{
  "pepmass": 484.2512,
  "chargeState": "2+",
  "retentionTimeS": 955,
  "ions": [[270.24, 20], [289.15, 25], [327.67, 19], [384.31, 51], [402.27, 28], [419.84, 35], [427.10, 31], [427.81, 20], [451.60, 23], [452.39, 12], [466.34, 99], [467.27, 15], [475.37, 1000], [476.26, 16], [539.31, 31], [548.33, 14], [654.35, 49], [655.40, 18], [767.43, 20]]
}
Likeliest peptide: EAIDHINR, 99%
Formula: C40H66N14O14
Theoretical neutral mass: 966.4883 Da
Error: -0.5 ppm
Explained intensity: 78%
Bond coverage: 5 of 7
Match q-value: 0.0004
Neutral mass: 966.488 Da
Order not shown by the fragments: A2-I3, N7-R8
Assigned peaks: y2 (289.15), y3 (402.27), y7++ (419.84), precursor-H2O++ (475.37), y4 (539.31), y5 (654.35), y5 isotope (655.40)

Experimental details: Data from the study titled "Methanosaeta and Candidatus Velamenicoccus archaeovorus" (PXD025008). Experimental condition: run type: fraction series; organism: Methanosaeta and Candidatus Velamenicoccus archaeovorus (enrichment culture); material: cells; medium: methanogenic medium with limonene as carbon source; extract: 10 000 S pellet (10kS cells); fraction: gel slice 01. Enzyme: trypsin. MS2 spectra: CID, acquired on LTQ Orbitrap Velos. Fragment tolerance: 0.5 m/z.